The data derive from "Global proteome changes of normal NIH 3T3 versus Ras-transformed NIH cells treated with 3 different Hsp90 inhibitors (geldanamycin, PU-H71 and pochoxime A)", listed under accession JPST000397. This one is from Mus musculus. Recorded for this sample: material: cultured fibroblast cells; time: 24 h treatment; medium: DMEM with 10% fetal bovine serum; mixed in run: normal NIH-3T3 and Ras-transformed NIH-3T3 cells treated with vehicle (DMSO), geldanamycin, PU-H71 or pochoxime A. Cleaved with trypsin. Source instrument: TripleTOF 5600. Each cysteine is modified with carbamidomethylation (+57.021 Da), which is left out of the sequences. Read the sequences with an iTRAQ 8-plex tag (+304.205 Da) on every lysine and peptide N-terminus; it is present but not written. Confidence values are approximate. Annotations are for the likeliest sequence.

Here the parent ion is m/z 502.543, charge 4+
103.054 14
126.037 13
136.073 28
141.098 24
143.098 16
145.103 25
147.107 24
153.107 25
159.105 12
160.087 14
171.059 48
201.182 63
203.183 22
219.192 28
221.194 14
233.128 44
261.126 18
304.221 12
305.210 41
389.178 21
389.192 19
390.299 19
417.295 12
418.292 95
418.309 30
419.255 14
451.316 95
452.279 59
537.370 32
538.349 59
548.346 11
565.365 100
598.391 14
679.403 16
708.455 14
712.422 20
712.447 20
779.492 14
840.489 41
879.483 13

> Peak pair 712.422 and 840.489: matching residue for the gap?
For a gap of 128.067, the match is glutamine (Q), with residue mass 128.059.

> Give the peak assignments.
* 451.316 = y1 +K
* 538.349 = y2 +S
* 708.455 = y4 +GL
* 779.492 = y5 +A
* 418.292 = b1 +L
* 565.365 = b2 +F
* 712.422 = b3 +F
* 840.489 = b4 +Q
* 390.299 = a1
* 537.370 = a2
* 389.178 = QPY internal
* 136.073 = Imm-Y
* 305.210 = cleaved tag

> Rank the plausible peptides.
LFFQPYQAGLSK, probability 99%

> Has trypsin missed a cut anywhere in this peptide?
None were missed.

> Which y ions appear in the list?
y1, y2, y4 and y5.